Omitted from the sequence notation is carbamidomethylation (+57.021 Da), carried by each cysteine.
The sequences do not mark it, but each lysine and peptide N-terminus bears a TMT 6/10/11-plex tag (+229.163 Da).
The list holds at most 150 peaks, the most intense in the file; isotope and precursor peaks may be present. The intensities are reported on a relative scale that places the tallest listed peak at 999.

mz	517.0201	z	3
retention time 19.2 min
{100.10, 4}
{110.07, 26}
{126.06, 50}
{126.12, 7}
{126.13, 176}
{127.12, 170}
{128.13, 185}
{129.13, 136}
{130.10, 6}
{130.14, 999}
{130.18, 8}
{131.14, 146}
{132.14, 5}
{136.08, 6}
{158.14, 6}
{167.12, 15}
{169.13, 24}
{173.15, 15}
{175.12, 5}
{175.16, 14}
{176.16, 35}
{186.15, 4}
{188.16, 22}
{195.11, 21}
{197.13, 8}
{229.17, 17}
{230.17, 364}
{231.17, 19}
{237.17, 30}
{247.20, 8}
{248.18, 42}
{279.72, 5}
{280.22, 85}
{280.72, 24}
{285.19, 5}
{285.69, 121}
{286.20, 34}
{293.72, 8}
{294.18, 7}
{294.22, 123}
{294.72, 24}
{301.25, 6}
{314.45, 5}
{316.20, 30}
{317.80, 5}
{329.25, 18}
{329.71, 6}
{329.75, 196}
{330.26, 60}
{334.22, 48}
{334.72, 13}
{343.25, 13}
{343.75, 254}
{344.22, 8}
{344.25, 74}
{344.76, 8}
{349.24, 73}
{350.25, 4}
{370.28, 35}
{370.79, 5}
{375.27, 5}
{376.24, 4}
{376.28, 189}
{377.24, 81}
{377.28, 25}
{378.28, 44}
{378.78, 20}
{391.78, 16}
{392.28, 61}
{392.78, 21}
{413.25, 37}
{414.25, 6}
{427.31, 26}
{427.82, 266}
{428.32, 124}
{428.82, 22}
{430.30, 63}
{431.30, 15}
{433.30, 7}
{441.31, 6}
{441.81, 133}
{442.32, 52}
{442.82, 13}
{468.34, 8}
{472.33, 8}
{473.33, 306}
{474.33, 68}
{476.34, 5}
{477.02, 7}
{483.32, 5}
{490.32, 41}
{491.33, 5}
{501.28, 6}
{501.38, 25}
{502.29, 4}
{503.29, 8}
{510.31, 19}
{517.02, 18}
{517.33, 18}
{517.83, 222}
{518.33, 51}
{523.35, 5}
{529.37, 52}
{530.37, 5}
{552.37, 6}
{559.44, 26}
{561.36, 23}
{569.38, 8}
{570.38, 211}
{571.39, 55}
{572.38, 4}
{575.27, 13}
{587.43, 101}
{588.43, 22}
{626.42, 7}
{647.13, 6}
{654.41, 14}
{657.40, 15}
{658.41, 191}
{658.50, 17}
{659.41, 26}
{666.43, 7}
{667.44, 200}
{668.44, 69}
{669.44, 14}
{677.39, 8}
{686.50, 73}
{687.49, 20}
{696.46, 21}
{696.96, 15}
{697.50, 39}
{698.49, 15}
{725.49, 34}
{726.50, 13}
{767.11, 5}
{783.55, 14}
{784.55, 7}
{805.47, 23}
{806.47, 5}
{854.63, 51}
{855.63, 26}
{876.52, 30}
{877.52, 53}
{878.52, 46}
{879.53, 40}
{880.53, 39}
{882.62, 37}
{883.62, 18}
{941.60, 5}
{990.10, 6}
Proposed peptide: KVPVPPPK
P(correct): 99%
Modifications: only the fixed ones
Molecular formula: C66[13C]12H132N13[15N]3O15
Calculated monoisotopic mass: 1548.0372 Da
Error: +0.8 ppm
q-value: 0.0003
Protein: Titin (TTN, Q8WZ42)
Precursor neutral mass: 1548.038 Da
Fragment ions: reporter 126.12 | reporter 126.13 | reporter 127.12 | reporter 128.13 | reporter 129.13 | reporter 130.14 | reporter 131.14 | reporter 13C 132.14 | internal PP-CO 167.12 | internal VP-CO 169.13 | internal PP 195.11 | internal VP 197.13 | intact tag 230.17 | intact tag 13C 231.17 | y2++ 237.17 | y3++ 285.69 | y3++ 13C 286.20 | b1++ 294.22 | b1++ 13C 294.72 | y4++ 334.22 | y4++ 13C 334.72 | b2++ 343.75 | b2++ 13C 344.25 | b2++ 13C2 344.76 | y1 376.28 | y1 13C 377.28 | b3++ 392.28 | b3++ 13C 392.78 | b4-NH3++ 433.30 | b4++ 441.81 | b4++ 13C 442.32 | b4++ 13C2 442.82 | y2 473.33 | y2 13C 474.33 | prec+++ 517.02 | y3-H2O 552.37 | a1 559.44 | y3 570.38 | y3 13C 571.39 | b1 587.43 | b1 13C 588.43 | a2 658.50 | y4 667.44 | y4 13C 668.44 | y4 13C2 669.44 | b2 686.50 | b3 783.55 | b3 13C 784.55 | a4 854.63 | a4 13C 855.63 | b4 882.62 | b4 13C 883.62

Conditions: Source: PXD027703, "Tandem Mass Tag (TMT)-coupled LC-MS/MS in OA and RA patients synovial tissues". Sample: Homo sapiens. Conditions of this sample: run type: fraction series; material: synovial tissue; mixed groups: rheumatoid arthritis pools and osteoarthritis pools; extract: high pH reversed-phase peptide fraction. Digestion enzyme: trypsin. Instrument: Q Exactive, HCD.